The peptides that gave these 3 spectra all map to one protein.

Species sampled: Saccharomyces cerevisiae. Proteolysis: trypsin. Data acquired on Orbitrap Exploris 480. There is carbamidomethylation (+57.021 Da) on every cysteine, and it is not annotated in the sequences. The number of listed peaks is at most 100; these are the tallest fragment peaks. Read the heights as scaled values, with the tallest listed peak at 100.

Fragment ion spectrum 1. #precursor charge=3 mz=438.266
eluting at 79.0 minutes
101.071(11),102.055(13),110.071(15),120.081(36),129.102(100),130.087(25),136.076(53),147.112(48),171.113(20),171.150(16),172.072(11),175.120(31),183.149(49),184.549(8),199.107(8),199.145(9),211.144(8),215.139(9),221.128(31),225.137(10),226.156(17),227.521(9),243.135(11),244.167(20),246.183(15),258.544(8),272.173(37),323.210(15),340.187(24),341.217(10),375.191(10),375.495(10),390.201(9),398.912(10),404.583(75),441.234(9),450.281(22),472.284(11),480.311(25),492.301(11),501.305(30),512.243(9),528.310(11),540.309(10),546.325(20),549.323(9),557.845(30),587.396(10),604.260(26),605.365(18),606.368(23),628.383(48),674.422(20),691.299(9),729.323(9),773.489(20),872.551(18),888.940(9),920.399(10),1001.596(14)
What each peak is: 102.055 -> imm. E; 129.102 -> y1-H2O; 130.087 -> y1-NH3; 147.112 -> y1; 171.113 -> a2; 199.107 -> b2; 246.183 -> y2; 340.187 -> internal PIE; 404.583 -> y11^3+; 441.234 -> b4; 492.301 -> y9-H2O^2+; 501.305 -> y9^2+; 528.310 -> y5-H2O; 540.309 -> b5; 546.325 -> y5; 549.323 -> y10-NH3^2+; 557.845 -> y10^2+; 606.368 -> y11^2+; 674.422 -> y6; 773.489 -> y7; 872.551 -> y8; 1001.596 -> y9
ID: TPIEVVKNSVVK (99%)

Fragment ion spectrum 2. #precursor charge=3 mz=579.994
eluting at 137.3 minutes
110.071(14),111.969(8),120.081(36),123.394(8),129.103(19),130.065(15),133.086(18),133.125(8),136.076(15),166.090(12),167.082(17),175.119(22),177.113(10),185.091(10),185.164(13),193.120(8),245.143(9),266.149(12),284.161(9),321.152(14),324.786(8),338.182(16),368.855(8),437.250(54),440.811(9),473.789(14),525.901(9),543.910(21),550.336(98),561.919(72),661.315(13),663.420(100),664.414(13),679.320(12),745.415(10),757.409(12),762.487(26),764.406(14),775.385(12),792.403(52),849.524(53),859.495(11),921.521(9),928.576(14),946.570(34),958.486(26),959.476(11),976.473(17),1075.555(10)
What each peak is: 136.076 -> imm. Y; 167.082 -> internal PS-H2O; 175.119 -> y1; 185.091 -> internal PS; 266.149 -> internal PSV-H2O; 284.161 -> internal PSV; 321.152 -> y2-NH3; 338.182 -> y2; 437.250 -> y3; 473.789 -> y8^2+; 550.336 -> y4; 661.315 -> b5-H2O; 663.420 -> y5; 679.320 -> b5; 762.487 -> y6; 764.406 -> a6; 792.403 -> b6; 849.524 -> y7; 946.570 -> y8; 958.486 -> b8-H2O; 1075.555 -> b9
ID: KYNWSLPSVLLVYR (99%)

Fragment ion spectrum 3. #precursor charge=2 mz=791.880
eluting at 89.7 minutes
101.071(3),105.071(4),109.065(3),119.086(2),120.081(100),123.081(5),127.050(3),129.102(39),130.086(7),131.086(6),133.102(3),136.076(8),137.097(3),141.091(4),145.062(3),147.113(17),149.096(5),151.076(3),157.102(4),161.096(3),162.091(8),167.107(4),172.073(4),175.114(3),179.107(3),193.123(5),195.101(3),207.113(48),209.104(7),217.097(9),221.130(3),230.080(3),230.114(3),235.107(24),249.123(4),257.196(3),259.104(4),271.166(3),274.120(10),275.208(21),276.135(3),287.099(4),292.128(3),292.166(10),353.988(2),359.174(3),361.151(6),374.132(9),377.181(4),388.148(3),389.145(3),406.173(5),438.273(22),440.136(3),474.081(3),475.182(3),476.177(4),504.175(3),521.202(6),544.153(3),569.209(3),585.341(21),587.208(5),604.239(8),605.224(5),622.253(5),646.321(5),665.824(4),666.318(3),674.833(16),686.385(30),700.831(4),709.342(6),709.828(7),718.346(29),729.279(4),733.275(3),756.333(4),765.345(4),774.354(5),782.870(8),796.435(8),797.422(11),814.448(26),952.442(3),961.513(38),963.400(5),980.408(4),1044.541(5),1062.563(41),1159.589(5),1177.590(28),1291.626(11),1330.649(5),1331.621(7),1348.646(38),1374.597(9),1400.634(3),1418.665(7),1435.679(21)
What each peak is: 101.071 -> imm. Q; 120.081 -> imm. F; 127.050 -> internal SG-H2O; 129.102 -> y1-H2O; 130.086 -> y1-NH3; 136.076 -> imm. Y; 145.062 -> internal SG; 147.113 -> y1; 172.073 -> internal GN; 207.113 -> a2; 217.097 -> b2-H2O; 221.130 -> internal TF-CO; 230.114 -> internal QT; 235.107 -> b2; 249.123 -> internal TF; 257.196 -> y2-H2O; 259.104 -> internal SGN; 274.120 -> b3-H2O; 275.208 -> y2; 276.135 -> internal FQ; 287.099 -> internal GND; 292.128 -> b3; 292.166 -> internal YK; 359.174 -> internal TFQ-H2O; 374.132 -> internal SGND; 377.181 -> internal TFQ; 388.148 -> internal GNDT; 389.145 -> b4-NH3; 406.173 -> b4; 438.273 -> y3; 504.175 -> b5-NH3; 521.202 -> b5; 585.341 -> y4; 604.239 -> b6-H2O; 605.224 -> b6-NH3; 622.253 -> b6; 646.321 -> y10^2+; 665.824 -> y11-H2O^2+; 666.318 -> y11-NH3^2+; 674.833 -> y11^2+; 686.385 -> y5; 709.342 -> y12-H2O^2+; 709.828 -> b12-H2O^2+; 718.346 -> y12^2+; 782.870 -> parent-H2O^2+; 796.435 -> y6-H2O; 797.422 -> y6-NH3; 814.448 -> y6; 961.513 -> y7; 980.408 -> b9-H2O; 1044.541 -> y8-H2O; 1062.563 -> y8; 1159.589 -> y9-H2O; 1177.590 -> y9; 1291.626 -> y10; 1330.649 -> y11-H2O; 1331.621 -> y11-NH3; 1348.646 -> y11; 1435.679 -> y12
ID: FSGNDTFQTFYKK (99%)

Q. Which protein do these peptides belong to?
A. Mitochondrial 2-oxodicarboxylate carrier 1 (ODC1, Q03028).

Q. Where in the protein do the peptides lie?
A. FSGNDTFQTFYKK (99-111), TPIEVVKNSVVK (159-170), KYNWSLPSVLLVYR (252-265).

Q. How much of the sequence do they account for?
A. 39 of 310 residues; coverage 13%.